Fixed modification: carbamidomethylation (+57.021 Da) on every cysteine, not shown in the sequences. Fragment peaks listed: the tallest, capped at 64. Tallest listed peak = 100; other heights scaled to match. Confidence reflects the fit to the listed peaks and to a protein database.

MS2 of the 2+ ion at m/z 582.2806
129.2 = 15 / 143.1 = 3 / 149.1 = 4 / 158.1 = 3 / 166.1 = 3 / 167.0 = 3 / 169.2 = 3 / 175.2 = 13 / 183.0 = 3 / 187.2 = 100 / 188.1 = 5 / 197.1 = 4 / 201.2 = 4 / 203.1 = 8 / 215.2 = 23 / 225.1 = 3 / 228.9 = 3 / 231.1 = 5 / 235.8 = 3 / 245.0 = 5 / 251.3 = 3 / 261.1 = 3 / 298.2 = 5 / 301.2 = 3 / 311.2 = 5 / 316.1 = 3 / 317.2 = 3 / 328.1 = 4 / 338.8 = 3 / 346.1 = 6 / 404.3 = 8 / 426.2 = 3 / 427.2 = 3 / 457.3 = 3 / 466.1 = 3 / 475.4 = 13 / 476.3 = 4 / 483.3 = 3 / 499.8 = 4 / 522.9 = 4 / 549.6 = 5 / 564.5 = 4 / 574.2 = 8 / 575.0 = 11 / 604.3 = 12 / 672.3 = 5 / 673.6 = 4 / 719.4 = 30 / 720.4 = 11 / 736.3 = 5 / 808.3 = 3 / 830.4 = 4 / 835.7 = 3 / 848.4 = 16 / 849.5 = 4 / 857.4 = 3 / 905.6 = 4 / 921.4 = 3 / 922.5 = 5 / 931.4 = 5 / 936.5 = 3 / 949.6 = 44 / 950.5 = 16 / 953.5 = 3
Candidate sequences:
1. TLTEDEASAAR, near certain, 99%
Calculated monoisotopic mass: 1162.5466 Da; Error: +0.0 ppm; Backbone bonds with an ion: 7 of 10; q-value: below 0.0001
Peak annotations:
129.2 = 15 = unknown / 143.1 = 3 = unknown / 149.1 = 4 = unknown / 158.1 = 3 = unknown / 166.1 = 3 = unknown / 167.0 = 3 = unknown / 169.2 = 3 = unknown / 175.2 = 13 = y(1) / 183.0 = 3 = unknown / 187.2 = 100 = a(2) / 188.1 = 5 = unknown / 197.1 = 4 = b(2)-H2O / 201.2 = 4 = unknown / 203.1 = 8 = unknown / 215.2 = 23 = b(2) / 225.1 = 3 = unknown / 228.9 = 3 = unknown / 231.1 = 5 = unknown / 235.8 = 3 = unknown / 245.0 = 5 = unknown / 251.3 = 3 = unknown / 261.1 = 3 = unknown / 298.2 = 5 = b(3)-H2O / 301.2 = 3 = unknown / 311.2 = 5 = unknown / 316.1 = 3 = unknown / 317.2 = 3 = y(3) / 328.1 = 4 = unknown / 338.8 = 3 = unknown / 346.1 = 6 = unknown / 404.3 = 8 = y(4) / 426.2 = 3 = unknown / 427.2 = 3 = b(4)-H2O / 457.3 = 3 = y(5)-H2O / 466.1 = 3 = unknown / 475.4 = 13 = y(5) or y(9)++ / 476.3 = 4 = unknown / 483.3 = 3 = unknown / 499.8 = 4 = unknown / 522.9 = 4 = unknown / 549.6 = 5 = unknown / 564.5 = 4 = unknown / 574.2 = 8 = unknown / 575.0 = 11 = unknown / 604.3 = 12 = y(6) / 672.3 = 5 = unknown / 673.6 = 4 = unknown / 719.4 = 30 = y(7) / 720.4 = 11 = y(7) 13C / 736.3 = 5 = unknown / 808.3 = 3 = unknown / 830.4 = 4 = unknown / 835.7 = 3 = unknown / 848.4 = 16 = y(8) / 849.5 = 4 = y(8) 13C / 857.4 = 3 = unknown / 905.6 = 4 = unknown / 921.4 = 3 = unknown / 922.5 = 5 = unknown / 931.4 = 5 = y(9)-H2O / 936.5 = 3 = unknown / 949.6 = 44 = y(9) / 950.5 = 16 = y(9) 13C / 953.5 = 3 = unknown

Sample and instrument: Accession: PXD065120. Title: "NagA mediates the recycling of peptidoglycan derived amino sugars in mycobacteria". The sample was taken from Mycolicibacterium smegmatis. Conditions of this sample: material: whole cells; medium: Middlebrook 7H9; time: mid-exponential phase (OD600 0.8); genotype: wild type. Digestion enzyme: trypsin. Acquisition instrument: Orbitrap Fusion. The fragment scans are low resolution (about ±0.5 m/z).